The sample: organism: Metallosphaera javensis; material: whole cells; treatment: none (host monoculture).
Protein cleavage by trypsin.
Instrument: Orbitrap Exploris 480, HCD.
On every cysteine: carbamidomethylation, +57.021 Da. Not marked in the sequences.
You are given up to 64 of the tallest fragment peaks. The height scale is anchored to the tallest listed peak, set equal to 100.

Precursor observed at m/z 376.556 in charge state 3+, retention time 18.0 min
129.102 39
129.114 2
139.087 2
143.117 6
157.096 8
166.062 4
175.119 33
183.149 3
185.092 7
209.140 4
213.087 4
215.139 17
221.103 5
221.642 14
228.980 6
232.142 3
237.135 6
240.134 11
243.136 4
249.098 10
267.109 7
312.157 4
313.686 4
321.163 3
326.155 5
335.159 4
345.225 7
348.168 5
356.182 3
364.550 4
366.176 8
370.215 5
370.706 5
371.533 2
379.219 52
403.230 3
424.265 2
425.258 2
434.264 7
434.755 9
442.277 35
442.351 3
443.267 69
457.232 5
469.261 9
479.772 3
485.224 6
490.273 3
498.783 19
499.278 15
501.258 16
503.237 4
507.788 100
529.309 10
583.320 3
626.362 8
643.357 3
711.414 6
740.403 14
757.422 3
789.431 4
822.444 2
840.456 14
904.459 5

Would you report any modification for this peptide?
No modification to report.

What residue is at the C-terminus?
The residue is arginine (R).

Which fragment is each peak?
175.119 = y(1), 403.230 = y(3), 379.219 = y(6)^2+, 443.267 = y(7)^2+, 507.788 = y(8)^2+, 243.136 = b(2), 643.357 = y(5)-NH3, 740.403 = y(6)-NH3, 370.215 = y(6)-H2O^2+, 370.706 = y(6)-NH3^2+, 434.264 = y(7)-H2O^2+, 434.755 = y(7)-NH3^2+, 498.783 = y(8)-H2O^2+, 499.278 = y(8)-NH3^2+, 215.139 = a(2), 583.320 = int. PTRLD, 129.114 = immonium R

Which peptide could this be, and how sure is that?
IEKPTRLDR (0.99)